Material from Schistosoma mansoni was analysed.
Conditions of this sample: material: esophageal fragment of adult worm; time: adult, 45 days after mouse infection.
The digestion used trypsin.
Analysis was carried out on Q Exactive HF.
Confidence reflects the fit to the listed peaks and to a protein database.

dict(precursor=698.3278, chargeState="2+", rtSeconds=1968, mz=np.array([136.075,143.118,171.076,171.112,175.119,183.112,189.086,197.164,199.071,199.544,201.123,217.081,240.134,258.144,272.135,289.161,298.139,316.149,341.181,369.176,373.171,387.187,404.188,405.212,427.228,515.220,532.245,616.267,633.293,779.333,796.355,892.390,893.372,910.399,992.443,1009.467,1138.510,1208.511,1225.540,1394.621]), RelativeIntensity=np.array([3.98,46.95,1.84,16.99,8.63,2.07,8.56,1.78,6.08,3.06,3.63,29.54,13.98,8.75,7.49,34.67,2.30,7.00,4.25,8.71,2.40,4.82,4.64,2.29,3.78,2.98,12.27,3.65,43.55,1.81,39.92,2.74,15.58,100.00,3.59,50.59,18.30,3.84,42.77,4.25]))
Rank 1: GISEVNYTQDNR
Estimated confidence: 0.99
Runners-up: none close
Modified residues: none; Calculated mass: 1394.6426 Da; Precursor error: -1.1 ppm; Intensity explained: 96%; Residues whose order the peaks leave open: G1-I2
Annotation:
m/z 175.119: y1
m/z 289.161: y2
m/z 404.188: y3
m/z 532.245: y4
m/z 633.293: y5
m/z 796.355: y6
m/z 910.399: y7
m/z 1009.467: y8
m/z 1138.510: y9
m/z 1225.540: y10
m/z 171.112: b2
m/z 258.144: b3
m/z 387.187: b4
m/z 272.135: y2-NH3
m/z 515.220: y4-NH3
m/z 616.267: y5-NH3
m/z 779.333: y6-NH3
m/z 892.390: y7-H2O
m/z 893.372: y7-NH3
m/z 992.443: y8-NH3
m/z 1208.511: y10-NH3
m/z 240.134: b3-H2O
m/z 369.176: b4-H2O
m/z 143.118: a2
m/z 183.112: internal-IS-H2O
m/z 189.086: internal-SE-CO
m/z 199.071: internal-SE-H2O
m/z 201.123: internal-IS
m/z 217.081: internal-SE
m/z 298.139: internal-SEV-H2O
m/z 316.149: internal-SEV
m/z 136.075: immonium Y